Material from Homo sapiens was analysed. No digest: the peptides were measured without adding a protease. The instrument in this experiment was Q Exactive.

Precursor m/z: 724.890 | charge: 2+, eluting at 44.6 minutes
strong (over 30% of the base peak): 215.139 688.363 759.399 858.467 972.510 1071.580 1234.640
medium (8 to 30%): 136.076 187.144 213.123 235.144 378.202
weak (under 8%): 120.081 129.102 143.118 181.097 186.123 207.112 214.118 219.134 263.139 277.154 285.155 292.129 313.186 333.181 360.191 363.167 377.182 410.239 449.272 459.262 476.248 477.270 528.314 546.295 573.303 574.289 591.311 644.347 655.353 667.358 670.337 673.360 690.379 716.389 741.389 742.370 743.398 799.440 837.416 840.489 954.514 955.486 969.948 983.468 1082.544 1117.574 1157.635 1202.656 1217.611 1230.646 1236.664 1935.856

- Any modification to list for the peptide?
  No, nothing to report.

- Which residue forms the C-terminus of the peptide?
  It is valine (V).

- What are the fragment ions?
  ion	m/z
y2	219.134
y6	688.363
y7	759.399
y9	972.510
y10	1071.580
y11	1234.640
b2	215.139
b3	378.202
b4	477.270
b5	591.311
b6	690.379
b8	858.467
b11	1230.646
y7-H2O	741.389
y7-NH3	742.370
y9-NH3	955.486
y11-NH3	1217.611
b3-H2O	360.191
b4-H2O	459.262
b5-H2O	573.303
b5-NH3	574.289
b6-NH3	673.360
a2	187.144
a4	449.272
a11	1202.656
internal VN-CO	186.123
internal VN	214.118
internal YV-CO	235.144
internal YV	263.139
internal LY	277.154
internal NVA	285.155
internal VNV	313.186
internal YVN	377.182
internal YVNV	476.248
immonium Y	136.076

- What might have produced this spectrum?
  - TLYVNVAPRDTTV (confident, 99%)

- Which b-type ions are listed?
  b2, b3, b4, b5, b6, b8 and b11.